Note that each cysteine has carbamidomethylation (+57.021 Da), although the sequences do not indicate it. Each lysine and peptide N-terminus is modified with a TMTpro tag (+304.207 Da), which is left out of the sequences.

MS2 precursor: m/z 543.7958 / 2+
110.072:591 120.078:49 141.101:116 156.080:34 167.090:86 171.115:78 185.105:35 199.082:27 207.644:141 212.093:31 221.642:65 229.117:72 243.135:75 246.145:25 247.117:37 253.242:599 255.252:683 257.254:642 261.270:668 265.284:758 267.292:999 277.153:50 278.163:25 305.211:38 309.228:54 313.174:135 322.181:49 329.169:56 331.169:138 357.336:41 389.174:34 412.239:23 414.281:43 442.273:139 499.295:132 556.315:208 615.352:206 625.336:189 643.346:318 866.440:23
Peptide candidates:
1) HGGSPTNL, probability 0.98
Mods: only the fixed ones
Bond coverage: 5 of 7
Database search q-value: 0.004
Observed mass: 1085.577 Da
Peptide ends: one end was not made by the enzyme
Matched peaks:
110.072  immonium H
229.117  y2-NH3
246.145  y2
313.174  b4-H2O++
322.181  b4++
414.281  a1
442.273  b1
499.295  b2
556.315  b3
615.352  a4
625.336  b4-H2O
643.346  b4

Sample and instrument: Species sampled: Cricetulus griseus. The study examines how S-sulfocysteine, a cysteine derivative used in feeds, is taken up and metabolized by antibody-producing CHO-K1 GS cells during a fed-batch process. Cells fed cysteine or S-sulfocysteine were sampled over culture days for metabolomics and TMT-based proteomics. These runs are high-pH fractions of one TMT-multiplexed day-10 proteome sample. Digestion protease: trypsin. The mass spectrometer was timsTOF Pro.